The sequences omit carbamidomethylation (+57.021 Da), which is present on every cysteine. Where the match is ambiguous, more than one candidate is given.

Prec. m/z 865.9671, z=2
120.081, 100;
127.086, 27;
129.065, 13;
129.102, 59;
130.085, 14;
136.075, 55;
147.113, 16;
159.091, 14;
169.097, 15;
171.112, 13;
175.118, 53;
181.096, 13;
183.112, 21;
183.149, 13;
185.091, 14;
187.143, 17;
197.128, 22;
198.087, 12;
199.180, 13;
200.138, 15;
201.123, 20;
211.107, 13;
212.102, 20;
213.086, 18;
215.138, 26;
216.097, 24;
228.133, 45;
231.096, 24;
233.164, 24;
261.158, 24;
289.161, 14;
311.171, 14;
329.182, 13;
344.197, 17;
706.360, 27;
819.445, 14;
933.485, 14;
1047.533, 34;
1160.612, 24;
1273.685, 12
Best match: LNTELLNNLGNFVNR 0.99
Formula: C75H123N23O24 | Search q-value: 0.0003 | Precursor neutral mass: 1729.920 Da
Matched peaks: 175.12 = y1; 289.16 = y2; 706.36 = y6; 819.45 = y7; 933.49 = y8; 1047.53 = y9; 1160.61 = y10; 1273.69 = y11; 228.13 = b2; 329.18 = b3; 211.11 = b2-NH3; 311.17 = b3-H2O; 200.14 = a2; 171.11 = int(LG); 198.09 = int(NT-H2O); 213.09 = int(TE-H2O); 216.10 = int(NT); 231.10 = int(TE); 120.08 = imm. F

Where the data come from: The peptides result from digestion with trypsin. The spectra were recorded with HCD fragmentation.